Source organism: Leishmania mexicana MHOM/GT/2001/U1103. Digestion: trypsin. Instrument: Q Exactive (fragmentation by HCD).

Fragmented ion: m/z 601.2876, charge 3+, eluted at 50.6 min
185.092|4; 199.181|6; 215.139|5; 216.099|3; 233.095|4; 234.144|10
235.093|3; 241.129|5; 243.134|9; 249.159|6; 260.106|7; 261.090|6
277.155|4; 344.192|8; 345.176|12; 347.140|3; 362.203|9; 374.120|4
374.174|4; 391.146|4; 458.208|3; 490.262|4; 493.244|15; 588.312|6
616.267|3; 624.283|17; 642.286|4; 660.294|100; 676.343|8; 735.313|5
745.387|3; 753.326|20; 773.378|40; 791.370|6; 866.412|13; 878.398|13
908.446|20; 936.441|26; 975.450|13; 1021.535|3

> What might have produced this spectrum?
- TREGTDLYLEMMQSK: high

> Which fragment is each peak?
y2	234.144
y3	362.203
y4	493.244
y5	624.283
y6	753.326
y7	866.412
b6	660.294
b7	773.378
b8	936.441
y3-H2O	344.192
y3-NH3	345.176
y6-H2O	735.313
b2-NH3	241.129
b6-H2O	642.286
a7	745.387
a8	908.446
int(LE-CO)	215.139
int(QS)	216.099
int(EM-CO)	233.095
int(LE)	243.134
int(LY-CO)	249.159
int(MQ)	260.106
int(EM)	261.090
int(LY)	277.155
int(MQS)	347.140
int(LEM)	374.174
int(MMQ)	391.146

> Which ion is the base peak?
m/z 660.294 is labelled b6, which refers to the first 6 residues (TREGTD), charge 1+.

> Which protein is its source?
ATP synthase subunit beta (LMXM_25_1170, E9AXJ6), residues 220 to 234; it is shared, with other genes numbering 1.

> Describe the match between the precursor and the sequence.
Error +1.3 ppm vs. calculated m/z 601.2868.

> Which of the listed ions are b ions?
b6, b7 and b8.